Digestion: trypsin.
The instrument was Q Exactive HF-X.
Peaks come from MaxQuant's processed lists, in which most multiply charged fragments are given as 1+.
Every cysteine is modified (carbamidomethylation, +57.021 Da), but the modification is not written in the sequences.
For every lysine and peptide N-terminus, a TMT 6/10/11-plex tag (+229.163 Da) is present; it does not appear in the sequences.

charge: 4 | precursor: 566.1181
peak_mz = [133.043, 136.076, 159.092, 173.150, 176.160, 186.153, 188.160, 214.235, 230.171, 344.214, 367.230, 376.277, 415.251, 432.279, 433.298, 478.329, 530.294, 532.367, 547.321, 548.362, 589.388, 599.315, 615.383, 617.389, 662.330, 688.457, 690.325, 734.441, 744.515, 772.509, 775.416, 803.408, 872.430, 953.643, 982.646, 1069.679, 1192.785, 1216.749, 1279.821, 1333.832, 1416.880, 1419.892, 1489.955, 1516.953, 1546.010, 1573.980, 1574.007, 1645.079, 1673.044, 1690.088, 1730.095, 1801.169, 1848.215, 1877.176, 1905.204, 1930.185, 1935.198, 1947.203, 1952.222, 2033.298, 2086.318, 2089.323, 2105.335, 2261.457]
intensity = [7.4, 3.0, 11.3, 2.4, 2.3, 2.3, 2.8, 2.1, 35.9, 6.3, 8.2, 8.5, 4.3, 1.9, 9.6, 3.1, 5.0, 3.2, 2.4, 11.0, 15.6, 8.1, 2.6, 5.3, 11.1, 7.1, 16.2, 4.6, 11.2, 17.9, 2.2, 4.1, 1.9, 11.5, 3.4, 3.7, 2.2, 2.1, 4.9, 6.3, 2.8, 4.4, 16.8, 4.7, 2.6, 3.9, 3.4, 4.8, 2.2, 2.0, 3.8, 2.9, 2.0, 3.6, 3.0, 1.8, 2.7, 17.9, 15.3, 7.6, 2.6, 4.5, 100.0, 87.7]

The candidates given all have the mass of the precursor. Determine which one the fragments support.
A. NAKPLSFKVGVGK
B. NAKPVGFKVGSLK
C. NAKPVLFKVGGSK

Option A: NAKPLSFKVGVGK.

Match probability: 99%
Interpreted peaks: tag ion (230.17), b1 (344.21), y1 (376.28), b2 (415.25), y2 (433.30), y3 (532.37), y4 (589.39), y5 (688.46), a3 (744.52), b3 (772.51), b5 (982.65), b6 (1069.68), y7 (1192.79), b7 (1216.75), y8 (1279.82), y10 (1489.96), a8 (1546.01), b8 (1574.01), b10 (1730.10), parent (2261.46)